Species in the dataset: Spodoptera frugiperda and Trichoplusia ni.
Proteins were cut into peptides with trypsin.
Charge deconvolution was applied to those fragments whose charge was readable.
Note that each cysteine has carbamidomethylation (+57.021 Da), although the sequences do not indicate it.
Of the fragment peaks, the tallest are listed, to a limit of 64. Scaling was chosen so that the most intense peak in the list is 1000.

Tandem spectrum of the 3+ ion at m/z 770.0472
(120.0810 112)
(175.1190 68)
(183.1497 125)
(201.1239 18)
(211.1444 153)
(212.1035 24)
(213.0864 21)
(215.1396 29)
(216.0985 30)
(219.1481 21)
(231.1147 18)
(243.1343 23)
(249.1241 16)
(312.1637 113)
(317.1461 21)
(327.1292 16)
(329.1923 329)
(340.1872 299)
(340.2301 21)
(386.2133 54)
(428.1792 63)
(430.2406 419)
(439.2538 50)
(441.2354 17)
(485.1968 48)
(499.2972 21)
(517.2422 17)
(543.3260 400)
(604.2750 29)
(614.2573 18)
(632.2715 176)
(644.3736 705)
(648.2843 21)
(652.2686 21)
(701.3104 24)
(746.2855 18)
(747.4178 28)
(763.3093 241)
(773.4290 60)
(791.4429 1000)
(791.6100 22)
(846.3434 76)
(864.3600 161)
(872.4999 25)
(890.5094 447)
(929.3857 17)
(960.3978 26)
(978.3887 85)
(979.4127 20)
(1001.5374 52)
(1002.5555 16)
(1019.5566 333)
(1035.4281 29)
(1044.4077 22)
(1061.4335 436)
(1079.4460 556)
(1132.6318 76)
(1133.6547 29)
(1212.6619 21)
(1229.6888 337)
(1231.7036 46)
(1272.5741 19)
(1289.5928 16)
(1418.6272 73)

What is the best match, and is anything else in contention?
{"DPNTGFMTNTPLEVFTITPGR": 0.99}

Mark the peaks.
imm(F) (120.0810) | y1 (175.1190) | internal PL-CO (183.1497) | internal PL (211.1444) | internal PN (212.1035) | b2 (213.0864) | internal TI (215.1396) | internal NT (216.0985) | internal FT-H2O (231.1147) | internal LE (243.1343) | internal FT (249.1241) | y3-NH3 (312.1637) | internal TNT (317.1461) | b3 (327.1292) | y3 (329.1923) | internal PLE (340.1872) | b4 (428.1792) | y4 (430.2406) | internal PLEV (439.2538) | internal TPLE (441.2354) | b5 (485.1968) | internal PNTGF (517.2422) | y5 (543.3260) | a6 (604.2750) | b6-H2O (614.2573) | b6 (632.2715) | y6 (644.3736) | internal PNTGFM (648.2843) | b7-NH3 (746.2855) | b7 (763.3093) | y14++ (773.4290) | y7 (791.4429) | b8-H2O (846.3434) | b8 (864.3600) | y8-H2O (872.4999) | y8 (890.5094) | b9-H2O (960.3978) | b9 (978.3887) | y9-H2O (1001.5374) | y9 (1019.5566) | b10-H2O (1061.4335) | b10 (1079.4460) | y10 (1132.6318) | y11-NH3 (1212.6619) | y11 (1229.6888) | b12-NH3 (1272.5741) | b12 (1289.5928) | b13 (1418.6272)

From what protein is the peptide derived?
Uncharacterized protein LOC118266894 isoform X1 (LOC118266894, A0A9R0D0R8, Spodoptera frugiperda), residues 366 to 386 (shared; other genes: 2).

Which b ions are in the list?
b2, b3, b4, b5, b6, b7, b8, b9, b10, b12 and b13.

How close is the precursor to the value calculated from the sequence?
The computed m/z is 770.0475; the error is therefore -0.3 ppm.

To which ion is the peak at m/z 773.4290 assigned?
Assignment for m/z 773.4290: y14++, i.e. the last 14 residues (TNTPLEVFTITPGR), charge 2+.